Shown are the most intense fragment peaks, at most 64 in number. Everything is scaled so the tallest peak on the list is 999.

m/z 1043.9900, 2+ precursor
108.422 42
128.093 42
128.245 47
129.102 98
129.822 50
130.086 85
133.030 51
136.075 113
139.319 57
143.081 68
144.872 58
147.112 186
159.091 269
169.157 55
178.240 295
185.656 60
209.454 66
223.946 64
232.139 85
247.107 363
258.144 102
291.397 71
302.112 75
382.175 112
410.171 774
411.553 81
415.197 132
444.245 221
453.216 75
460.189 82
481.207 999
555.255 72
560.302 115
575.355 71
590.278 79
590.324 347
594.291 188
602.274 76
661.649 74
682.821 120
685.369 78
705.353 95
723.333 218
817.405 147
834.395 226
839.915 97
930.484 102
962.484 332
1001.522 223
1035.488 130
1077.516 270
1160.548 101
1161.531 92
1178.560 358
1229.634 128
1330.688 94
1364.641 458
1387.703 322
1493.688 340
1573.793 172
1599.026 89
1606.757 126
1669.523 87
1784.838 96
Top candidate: (+26)-YGYALEWTDKEDGTTVGR
Confidence: 90%
Modifications: an acetaldehyde adduct on the N-terminus; Precursor error: +0.5 ppm; Backbone bonds with an ion: 12 of 17; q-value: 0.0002; Precursor neutral mass: 2085.965 Da; Stretches of unproven order: Y1-G2, G13-V16, G17-R18
Fragment annotation:
136.075  imm(Y)
159.091  imm(W)
232.139  y2
247.107  b2
258.144  int(KE)
382.175  a3
410.171  b3
453.216  a4
481.207  b4
590.324  y6
594.291  b5
682.821  y12++
705.353  y7
723.333  b6
834.395  y8
962.484  y9
1077.516  y10
1160.548  y11-H2O
1161.531  y11-NH3
1178.560  y11
1364.641  y12
1493.688  y13
1606.757  y14

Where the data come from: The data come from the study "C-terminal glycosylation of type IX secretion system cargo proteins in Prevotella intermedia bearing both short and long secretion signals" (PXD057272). Taxonomy: Prevotella intermedia ATCC 25611 = DSM 20706. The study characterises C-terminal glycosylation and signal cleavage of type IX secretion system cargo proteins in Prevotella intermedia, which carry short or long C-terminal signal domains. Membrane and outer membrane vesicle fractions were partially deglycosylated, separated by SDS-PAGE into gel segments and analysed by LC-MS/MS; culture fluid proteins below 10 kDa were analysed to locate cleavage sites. Sample conditions: strain: ATCC 25611; medium: brain-heart infusion and tryptic soy broth with hemin, vitamin K and cysteine; time: 24 h growth. Digestion enzyme: trypsin. Acquisition: HCD on Orbitrap Fusion Lumos.